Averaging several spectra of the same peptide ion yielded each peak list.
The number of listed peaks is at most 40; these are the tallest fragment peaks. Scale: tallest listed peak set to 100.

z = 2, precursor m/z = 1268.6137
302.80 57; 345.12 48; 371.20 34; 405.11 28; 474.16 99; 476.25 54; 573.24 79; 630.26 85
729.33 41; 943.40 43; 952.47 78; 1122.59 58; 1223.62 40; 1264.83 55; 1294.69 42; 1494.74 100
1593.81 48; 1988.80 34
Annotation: y4 (476.25), y8 (952.47), y10 (1122.59), y11 (1223.62), y12 (1294.69), y14 (1494.74), y15 (1593.81), b2 (345.12), b3 (474.16), b4 (573.24), b5 (630.26), b6 (729.33), b8 (943.40), int. VGVD (371.20)
Top hit: [Carbamyl]-WDEVGVDVVAEATGLFLTDETAR (99%)
Chemical formula: C111H170N28O40 | Monoisotopic mass: 2535.2129 Da | Matched intensity: 83% | Protein match: Glyceraldehyde-3-phosphate dehydrogenase A (gapA, P0A9B2) | Residues: 85-107 | Organism: Escherichia coli

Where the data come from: organism=Escherichia coli. These are HCD spectra.